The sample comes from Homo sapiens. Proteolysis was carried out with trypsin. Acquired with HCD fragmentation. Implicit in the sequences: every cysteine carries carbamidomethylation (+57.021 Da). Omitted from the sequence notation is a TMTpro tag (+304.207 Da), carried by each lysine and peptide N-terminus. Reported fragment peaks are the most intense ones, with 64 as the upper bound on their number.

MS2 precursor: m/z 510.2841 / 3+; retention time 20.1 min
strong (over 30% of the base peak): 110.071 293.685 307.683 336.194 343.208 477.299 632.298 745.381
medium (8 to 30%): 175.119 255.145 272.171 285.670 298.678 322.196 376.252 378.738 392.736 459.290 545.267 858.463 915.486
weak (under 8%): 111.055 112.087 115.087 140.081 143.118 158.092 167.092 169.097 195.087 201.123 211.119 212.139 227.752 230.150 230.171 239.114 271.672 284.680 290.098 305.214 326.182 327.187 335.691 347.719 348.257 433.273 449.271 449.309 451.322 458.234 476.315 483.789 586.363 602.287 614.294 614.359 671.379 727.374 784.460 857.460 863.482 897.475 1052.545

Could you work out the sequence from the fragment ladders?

The 3+ precursor at m/z 510.2841 corresponds to a neutral mass of 1527.830 Da.

y fragments, read from the C-terminus, starting with one water and one proton (19.018):
y1 175.119: +156.101 = R
y2 272.171: +97.052 = P
y3 343.208: +71.037 = A
y4 458.234: +115.026 = D
y5 545.267: +87.033 = S
y6 632.298: +87.031 = S
y7 745.381: +113.083 = L/I
y8 858.463: +113.082 = L/I
y9 915.486: +57.023 = G
y10 1052.545: +137.059 = H
The gap from the last y ion to the whole peptide (MH+) is 476.29, which corresponds to a gap that could be A + T, after taking off the terminal +304.21

We read the b series from the N-terminus, starting from a proton (1.007):
b1 376.252: +375.245 = A with the terminal +304.21
b2 477.299: +101.047 = T
b3 614.359: +137.060 = H
b4 671.379: +57.020 = G
b5 784.460: +113.081 = L/I

matched_peptide = ATHGLLSSDAPR; calculated_mass = 1527.833 Da. The masses do not tell L from I, so that choice is not read from the ladders.

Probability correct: 0.99
Annotated peaks:
175.12	y1 +R
272.17	y2 +P
343.21	y3 +A
458.23	y4 +D
545.27	y5 +S
632.30	y6 +S
745.38	y7 +L
858.46	y8 +L
915.49	y9 +G
1052.55	y10 +H
376.25	b1 +A
477.30	b2 +T
614.36	b3 +H
307.68	b3++
671.38	b4 +G
336.19	b4++
784.46	b5 +L
392.74	b5++
449.27	b6++ +L
158.09	y1-NH3
255.15	y2-NH3
326.18	y3-NH3
614.29	y6-H2O
727.37	y7-H2O
897.48	y9-H2O
459.29	b2-H2O
298.68	b3-H2O++
327.19	b4-H2O++
483.79	b7-H2O++
348.26	a1
449.31	a2
586.36	a3
167.09	internal-HG-CO
169.10	internal-AP
195.09	internal-HG
201.12	internal-LS
211.12	internal-TH-CO
239.11	internal-TH
290.10	internal-SSD
110.07	imm(H)
112.09	imm(R-NH3)
305.21	intact tag